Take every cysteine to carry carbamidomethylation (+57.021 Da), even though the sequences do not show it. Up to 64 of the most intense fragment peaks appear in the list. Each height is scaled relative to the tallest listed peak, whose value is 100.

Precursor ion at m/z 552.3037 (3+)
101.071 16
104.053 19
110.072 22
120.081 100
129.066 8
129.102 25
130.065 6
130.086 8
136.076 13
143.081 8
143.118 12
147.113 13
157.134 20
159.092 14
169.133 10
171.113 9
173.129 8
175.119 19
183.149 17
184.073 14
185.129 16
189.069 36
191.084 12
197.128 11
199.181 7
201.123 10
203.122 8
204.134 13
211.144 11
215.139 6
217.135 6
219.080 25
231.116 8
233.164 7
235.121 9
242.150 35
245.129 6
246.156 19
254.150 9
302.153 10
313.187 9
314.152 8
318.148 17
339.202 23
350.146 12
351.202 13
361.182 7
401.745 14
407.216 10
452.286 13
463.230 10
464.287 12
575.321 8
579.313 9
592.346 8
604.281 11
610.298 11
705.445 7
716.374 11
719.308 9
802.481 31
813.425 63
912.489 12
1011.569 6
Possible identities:
- AGIALSMVVPHDLFGK (very high, 99%)
Precursor error: -1.2 ppm
Explained intensity: 47%
Bond coverage: 12 of 15
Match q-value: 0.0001
Precursor neutral mass: 1653.889 Da
Residues whose order the peaks leave open: A1-G2, L5-M7
Peak labels:
101.071,a2
104.053,Imm-M
110.072,Imm-H
120.081,Imm-F
129.066,b2
129.102,y1-H2O
130.086,y1-NH3
147.113,y1
204.134,y2
242.150,b3
313.187,b4
318.148,int(SMV)
350.146,int(PHD)
351.202,y3
407.216,y7^2
463.230,int(PHDL)
464.287,y4
579.313,y5
610.298,int(PHDLF)
716.374,y6
813.425,y7
912.489,y8
1011.569,y9

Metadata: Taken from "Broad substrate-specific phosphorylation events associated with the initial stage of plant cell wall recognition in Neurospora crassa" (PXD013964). The biological source of the sample is Neurospora crassa. Recorded for this sample: strain: FGSC 2489; genotype: wild type; medium: Vogel's salts, pre-grown on 2% sucrose; treatment: glucomannodextrins; dose: 2 mM; time: 2 minute. The peptides come from proteins digested with trypsin. Measurements were performed with Q Exactive as the instrument.